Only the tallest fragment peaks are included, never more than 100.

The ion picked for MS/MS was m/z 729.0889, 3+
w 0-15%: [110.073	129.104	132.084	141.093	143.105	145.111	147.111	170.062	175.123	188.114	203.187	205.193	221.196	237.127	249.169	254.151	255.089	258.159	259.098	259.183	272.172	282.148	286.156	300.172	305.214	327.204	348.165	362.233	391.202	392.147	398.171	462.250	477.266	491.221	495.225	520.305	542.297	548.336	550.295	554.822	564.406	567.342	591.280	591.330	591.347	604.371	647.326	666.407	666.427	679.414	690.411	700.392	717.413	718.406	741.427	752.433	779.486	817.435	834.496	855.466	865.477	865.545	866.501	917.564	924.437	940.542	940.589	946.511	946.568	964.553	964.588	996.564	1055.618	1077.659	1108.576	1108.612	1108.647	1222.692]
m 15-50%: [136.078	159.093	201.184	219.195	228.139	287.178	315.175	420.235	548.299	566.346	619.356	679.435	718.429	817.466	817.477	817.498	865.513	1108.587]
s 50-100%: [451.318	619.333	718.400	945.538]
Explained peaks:
  451.318 y1
  566.346 y2
  679.435 y3
  865.513 y4
  964.588 y5
  1077.659 y6
  420.235 b1
  477.266 b2
  548.299 b3
  619.333 b4
  718.406 b5
  817.477 b6
  945.538 b7
  1108.587 b8
  548.336 y2-H2O
  946.568 y5-H2O
  1222.692 y7-H2O
  700.392 b5-H2O
  520.305 a3
  690.411 a5
  258.159 internal VW-CO
  286.156 internal VW
  300.172 internal WL
  327.204 internal VVQ
  391.202 internal VQY
  136.078 imm. Y
  159.093 imm. W
  305.214 intact tag
Peptide candidates:
1. [+304.2054]-DGAAVVQYLVWLDK[+304.2054] (confidence 0.99)
PTMs: an iTRAQ 8-plex tag on the N-terminus and an iTRAQ 8-plex tag on K14
Elemental formula: C88[13C]14H161N23[15N]2O27
Error: +2.0 ppm
Order not shown by the fragments: none

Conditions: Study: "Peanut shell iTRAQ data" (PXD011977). The sample under study is from Arachis hypogaea. Proteomic identification and quantitation of peanut shells under different treatment conditions. Samples were iTRAQ-labelled, pooled into two multiplexed sets, and each set was separated into high-pH reversed-phase fractions analysed by LC-MS/MS. Experimental condition: run type: fraction series; material: shell; extract: high-pH reversed-phase peptide fraction; itraq channels: mixed treatment conditions. Protease: trypsin. The peptides were measured on TripleTOF 5600.